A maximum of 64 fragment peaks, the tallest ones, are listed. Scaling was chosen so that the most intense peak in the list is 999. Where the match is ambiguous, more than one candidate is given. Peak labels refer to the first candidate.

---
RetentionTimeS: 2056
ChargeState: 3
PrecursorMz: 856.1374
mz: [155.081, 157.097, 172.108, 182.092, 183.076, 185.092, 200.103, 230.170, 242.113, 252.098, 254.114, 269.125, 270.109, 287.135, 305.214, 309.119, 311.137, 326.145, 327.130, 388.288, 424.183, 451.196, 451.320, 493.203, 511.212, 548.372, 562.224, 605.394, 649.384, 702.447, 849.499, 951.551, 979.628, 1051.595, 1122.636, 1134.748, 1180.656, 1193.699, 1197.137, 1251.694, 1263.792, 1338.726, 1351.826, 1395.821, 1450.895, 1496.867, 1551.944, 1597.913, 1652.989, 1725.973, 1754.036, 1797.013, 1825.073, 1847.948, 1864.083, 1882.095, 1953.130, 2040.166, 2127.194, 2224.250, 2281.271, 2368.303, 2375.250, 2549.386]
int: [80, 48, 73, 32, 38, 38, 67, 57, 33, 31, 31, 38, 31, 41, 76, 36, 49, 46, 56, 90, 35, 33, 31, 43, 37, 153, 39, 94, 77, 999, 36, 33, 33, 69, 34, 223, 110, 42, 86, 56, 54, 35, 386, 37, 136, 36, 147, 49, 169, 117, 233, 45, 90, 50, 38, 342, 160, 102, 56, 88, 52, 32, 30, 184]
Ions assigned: y1 +K(+304.21) = 451.320; y2 +P = 548.372; y3 +G = 605.394; y4 +P = 702.447; y5 +K(+304.21) = 1134.748; y6 +E = 1263.792; b2 +QA = 200.103; b3 +S = 287.135; b2-H2O = 182.092; b2-NH3 = 183.076; b3-H2O = 269.125; b3-NH3 = 270.109; b4-H2O = 326.145; b4-NH3 = 327.130; b5-NH3 = 424.183; b6-NH3 = 511.212; a2 = 172.108; internal SGP = 242.113; internal SEK(+304.21) = 649.384; intact tag = 305.214
Match: QASGPSSAGATTTVSEK(+304.21)PGPK(+304.21) (confidence 0.90)
Modified residues: a TMTpro tag on K17 and a TMTpro tag on K21
Elemental formula: C97[13C]14H186N26[15N]4O38
Theoretical neutral mass: 2565.3895 Da
Taxon: Rattus norvegicus
Measured neutral mass: 2565.390 Da

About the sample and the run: Sample: Rattus norvegicus. Sample details: material: hippocampus; time: young adult (8 weeks old at start); tmt mix: ethanol gavage and water gavage rats; fraction: 22. Enzymatic digestion was performed using trypsin. Instrument | Q Exactive HF.